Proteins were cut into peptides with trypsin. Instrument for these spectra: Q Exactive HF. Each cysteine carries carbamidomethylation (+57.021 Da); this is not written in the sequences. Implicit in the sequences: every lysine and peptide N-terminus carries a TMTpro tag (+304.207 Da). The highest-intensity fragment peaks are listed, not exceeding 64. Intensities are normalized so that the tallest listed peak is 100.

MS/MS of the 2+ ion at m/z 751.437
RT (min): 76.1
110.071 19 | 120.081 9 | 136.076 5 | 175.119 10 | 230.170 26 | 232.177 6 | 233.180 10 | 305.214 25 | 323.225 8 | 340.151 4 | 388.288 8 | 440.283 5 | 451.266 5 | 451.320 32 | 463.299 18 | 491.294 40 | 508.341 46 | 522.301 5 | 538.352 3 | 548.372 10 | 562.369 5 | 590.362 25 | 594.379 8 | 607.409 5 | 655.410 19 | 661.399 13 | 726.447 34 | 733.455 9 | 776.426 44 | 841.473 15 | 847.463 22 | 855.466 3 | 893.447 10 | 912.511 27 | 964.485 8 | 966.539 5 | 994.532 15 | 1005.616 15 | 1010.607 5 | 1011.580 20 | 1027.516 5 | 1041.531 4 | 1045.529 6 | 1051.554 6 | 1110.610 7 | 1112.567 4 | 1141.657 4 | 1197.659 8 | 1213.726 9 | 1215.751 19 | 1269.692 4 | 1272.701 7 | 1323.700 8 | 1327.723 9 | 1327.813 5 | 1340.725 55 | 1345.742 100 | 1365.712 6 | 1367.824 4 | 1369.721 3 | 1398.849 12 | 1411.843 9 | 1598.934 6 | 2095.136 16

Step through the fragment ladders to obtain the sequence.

Given a precursor m/z of 751.437 and a charge of 2+, the neutral mass equals 1500.859 Da.

y-ion series, C-terminus onward, starting at 19.018 (water plus a proton):
y1 451.320: +432.302 = K(+304.21)
y2 508.341: +57.021 = G
y3 655.410: +147.069 = F
y4 726.447: +71.037 = A
y5 841.473: +115.026 = D
y6 912.511: +71.038 = A
y7 1011.580: +99.069 = V
Beyond the last y ion, up to the whole peptide (MH+): 490.29 = W with the terminal +304.21

Beginning at a proton (1.007), read the b ions from the N-terminus:
b1 491.294: +490.287 = W with the terminal +304.21
b2 590.362: +99.068 = V
b3 661.399: +71.037 = A
b4 776.426: +115.027 = D
b5 847.463: +71.037 = A
b6 994.532: +147.069 = F
b7 1051.554: +57.022 = G
Between the last b ion and the whole peptide (MH+ - H2O): 432.30 = K(+304.21)

So the match is WVADAFGK, and its mass works out to 1500.859 Da.

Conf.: secure, 99%
Fragment annotation:
508.34 → y2
776.43 → b4
491.29 → b1
726.45 → y4
451.32 → y1
912.51 → y6
305.21 → whole tag
590.36 → b2
847.46 → b5
1011.58 → y7
655.41 → y3
463.30 → a1
994.53 → b6
841.47 → y5
661.40 → b3
120.08 → imm F
1051.55 → b7
966.54 → a6
562.37 → a2